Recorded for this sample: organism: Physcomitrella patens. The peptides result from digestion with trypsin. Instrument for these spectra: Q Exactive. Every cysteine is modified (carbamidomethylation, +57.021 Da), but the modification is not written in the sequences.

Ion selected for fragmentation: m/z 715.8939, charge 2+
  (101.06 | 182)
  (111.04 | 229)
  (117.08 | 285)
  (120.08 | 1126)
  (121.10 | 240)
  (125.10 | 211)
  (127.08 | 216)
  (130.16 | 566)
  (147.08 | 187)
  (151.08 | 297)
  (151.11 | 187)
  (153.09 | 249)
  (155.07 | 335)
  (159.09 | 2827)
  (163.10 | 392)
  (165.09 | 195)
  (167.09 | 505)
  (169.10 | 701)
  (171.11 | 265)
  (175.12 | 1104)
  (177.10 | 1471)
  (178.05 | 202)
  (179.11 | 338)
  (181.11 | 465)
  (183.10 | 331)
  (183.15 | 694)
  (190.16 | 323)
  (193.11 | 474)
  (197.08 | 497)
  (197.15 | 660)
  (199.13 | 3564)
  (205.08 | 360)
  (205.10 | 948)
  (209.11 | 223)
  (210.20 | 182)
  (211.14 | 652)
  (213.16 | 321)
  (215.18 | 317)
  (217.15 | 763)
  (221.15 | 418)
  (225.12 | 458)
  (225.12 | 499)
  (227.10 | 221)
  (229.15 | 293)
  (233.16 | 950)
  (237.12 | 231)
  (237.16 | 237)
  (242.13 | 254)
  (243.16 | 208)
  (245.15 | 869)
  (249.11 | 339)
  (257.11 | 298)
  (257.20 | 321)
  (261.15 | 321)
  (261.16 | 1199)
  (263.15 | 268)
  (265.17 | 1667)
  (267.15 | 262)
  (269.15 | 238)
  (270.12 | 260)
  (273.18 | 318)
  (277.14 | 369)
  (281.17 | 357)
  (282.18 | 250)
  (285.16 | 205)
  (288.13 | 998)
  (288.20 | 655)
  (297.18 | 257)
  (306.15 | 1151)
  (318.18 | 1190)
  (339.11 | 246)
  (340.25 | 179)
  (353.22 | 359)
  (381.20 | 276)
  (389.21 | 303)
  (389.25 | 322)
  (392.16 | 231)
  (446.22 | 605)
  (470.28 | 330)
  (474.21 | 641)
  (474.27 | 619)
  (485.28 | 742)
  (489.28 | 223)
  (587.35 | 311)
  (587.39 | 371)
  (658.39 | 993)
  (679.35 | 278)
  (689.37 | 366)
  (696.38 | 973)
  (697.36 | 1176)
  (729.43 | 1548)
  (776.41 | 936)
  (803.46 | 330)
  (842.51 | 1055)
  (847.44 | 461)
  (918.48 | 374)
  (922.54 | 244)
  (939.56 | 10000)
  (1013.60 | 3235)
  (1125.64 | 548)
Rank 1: GFTWPLAAIGELR
Estimated confidence: 0.99
Modified residues: none
Molecular formula: C68H103N17O17
Calculated mass: 1429.7718 Da
Mass error: +1.0 ppm
Precursor neutral mass: 1429.773 Da
Order taken from the database: G1-F2, G10-E11
Explained peaks: 939.56 y(9) | 159.09 immonium W | 729.43 y(7) | 177.10 a(2) | 306.15 b(3) | 120.08 immonium F | 175.12 y(1) | 842.51 y(8) | 288.13 b(3)-H2O | 658.39 y(6) | 205.10 b(2) | 288.20 y(2) | 474.21 b(4)-H2O | 474.27 y(4) | 1125.64 y(10) | 353.22 internal PLAA | 470.28 y(9)^2 | 587.35 y(5) | 282.18 internal PLA | 922.54 y(9)-NH3
Probable second peptide in the scan: LFGVPLTDLVSIR/2 at m/z 715.42, with 261.16 b(2) | 318.18 b(3) | 587.39 y(5) | 803.46 y(7) | 1013.60 y(9)